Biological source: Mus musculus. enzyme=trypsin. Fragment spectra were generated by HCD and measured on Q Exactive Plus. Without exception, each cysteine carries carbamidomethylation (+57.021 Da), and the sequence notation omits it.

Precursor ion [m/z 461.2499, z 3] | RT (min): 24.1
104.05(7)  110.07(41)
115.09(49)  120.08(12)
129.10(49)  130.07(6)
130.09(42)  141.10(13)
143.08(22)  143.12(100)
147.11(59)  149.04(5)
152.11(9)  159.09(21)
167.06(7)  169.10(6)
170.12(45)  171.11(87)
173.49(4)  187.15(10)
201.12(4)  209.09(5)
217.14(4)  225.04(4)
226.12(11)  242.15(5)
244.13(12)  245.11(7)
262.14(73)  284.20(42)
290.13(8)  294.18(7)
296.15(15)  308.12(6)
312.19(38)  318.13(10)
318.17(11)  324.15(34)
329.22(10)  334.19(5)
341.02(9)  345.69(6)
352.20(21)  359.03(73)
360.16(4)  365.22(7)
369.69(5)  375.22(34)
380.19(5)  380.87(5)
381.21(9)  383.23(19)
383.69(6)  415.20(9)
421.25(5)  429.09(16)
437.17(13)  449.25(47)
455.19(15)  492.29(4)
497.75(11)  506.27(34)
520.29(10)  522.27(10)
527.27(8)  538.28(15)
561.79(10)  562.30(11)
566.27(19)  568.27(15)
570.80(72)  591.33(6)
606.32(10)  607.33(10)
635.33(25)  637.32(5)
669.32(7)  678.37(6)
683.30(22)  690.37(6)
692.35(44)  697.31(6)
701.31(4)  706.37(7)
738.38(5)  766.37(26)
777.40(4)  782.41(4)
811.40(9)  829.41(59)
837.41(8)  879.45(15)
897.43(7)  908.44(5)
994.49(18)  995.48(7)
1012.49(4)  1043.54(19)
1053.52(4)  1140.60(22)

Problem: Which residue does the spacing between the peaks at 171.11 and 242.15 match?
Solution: The gap amounts to 71.04; the matching residue is alanine (A) at residue mass 71.04.

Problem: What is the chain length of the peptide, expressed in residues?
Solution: Peptide length = 11 residues.

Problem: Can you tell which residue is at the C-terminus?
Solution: K (lysine).

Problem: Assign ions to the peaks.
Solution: 143.12 a2, 171.11 b2, 262.14 y2, 570.80 y8++, 147.11 y1, 829.41 y6, 115.09 internal AA-CO, 129.10 y1-H2O, 449.25 internal PK[hydroxyisobutyryl]H, 692.35 y5, 130.09 y1-NH3, 284.20 internal PK[hydroxyisobutyryl]-CO, 110.07 immonium H, 312.19 internal PK[hydroxyisobutyryl], 324.15 internal HW, 375.22 y3, 506.27 y4, 766.37 internal PK[hydroxyisobutyryl]HWM, 635.33 internal PK[hydroxyisobutyryl]HW, 1140.60 y8, 143.08 internal AA, 352.20 internal K[hydroxyisobutyryl]H, 159.09 immonium W, 1043.54 y7, 383.23 internal APK[hydroxyisobutyryl], 296.15 internal HW-CO, 455.19 internal HWM, 568.27 internal HWML, 879.45 internal PK[hydroxyisobutyryl]HWML, 538.28 internal K[hydroxyisobutyryl]HW, 141.10 internal AP-CO, 244.13 y2-H2O, 318.13 internal WM, 606.32 y9++, 561.79 y8-H2O++, 522.27 y7++, 520.29 internal APK[hydroxyisobutyryl]H, 811.40 y6-H2O, 415.20 y6++, 290.13 internal WM-CO, 245.11 y2-NH3, 104.05 immonium M, 669.32 internal K[hydroxyisobutyryl]HWM, 169.10 internal AP, 242.15 b3, 380.87 y8+++, 360.16 internal MLD

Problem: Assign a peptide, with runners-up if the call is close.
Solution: VAAPK[hydroxyisobutyryl]HWMLDK (high, 90%)